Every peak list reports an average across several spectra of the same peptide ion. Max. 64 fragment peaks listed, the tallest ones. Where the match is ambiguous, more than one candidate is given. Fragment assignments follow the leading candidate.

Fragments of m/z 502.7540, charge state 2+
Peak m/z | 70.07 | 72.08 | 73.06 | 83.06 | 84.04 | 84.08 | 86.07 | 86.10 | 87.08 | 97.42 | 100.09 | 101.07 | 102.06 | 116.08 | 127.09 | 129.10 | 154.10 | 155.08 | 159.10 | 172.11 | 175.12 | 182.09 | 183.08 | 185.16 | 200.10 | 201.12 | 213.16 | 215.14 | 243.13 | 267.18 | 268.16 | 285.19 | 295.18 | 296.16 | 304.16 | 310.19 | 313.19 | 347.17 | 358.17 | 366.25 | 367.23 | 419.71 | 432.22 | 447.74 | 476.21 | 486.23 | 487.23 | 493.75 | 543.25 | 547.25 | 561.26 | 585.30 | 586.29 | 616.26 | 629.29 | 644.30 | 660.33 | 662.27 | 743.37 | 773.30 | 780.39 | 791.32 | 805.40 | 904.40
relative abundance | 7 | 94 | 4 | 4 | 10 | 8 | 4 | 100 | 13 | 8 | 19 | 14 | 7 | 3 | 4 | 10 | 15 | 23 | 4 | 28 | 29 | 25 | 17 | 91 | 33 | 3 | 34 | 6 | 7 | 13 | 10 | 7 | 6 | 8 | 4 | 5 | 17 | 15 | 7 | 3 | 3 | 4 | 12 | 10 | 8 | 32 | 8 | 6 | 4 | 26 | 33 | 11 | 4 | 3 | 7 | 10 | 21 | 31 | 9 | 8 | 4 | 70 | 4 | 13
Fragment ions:
  175.12 y_1+
  304.16 y_2+
  432.22 y_3+
  561.26 y_4+
  805.40 y_6+
  200.10 b_2+
  313.19 b_3+
  543.25 y_4-H2O+
  182.09 b_2-H2O+
  183.08 b_2-NH3+
  295.18 b_3-H2O+
  296.16 b_3-NH3+
  101.07 a_1+
  172.11 a_2+
  285.19 a_3+
  493.75 parent-H2O++
  72.08 Imm-V
  84.04 Imm-E-H2O
  86.10 Imm-L/I
  102.06 Imm-E
Peptide matches:
1. QAIV[+31.9898]EQER, probability 0.99
Intensity explained: 43%
Bond coverage: 6 of 7
Order not fixed by the main ion series: Q1-A2

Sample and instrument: The sample analysed here came from Escherichia coli. Fragmentation used: HCD.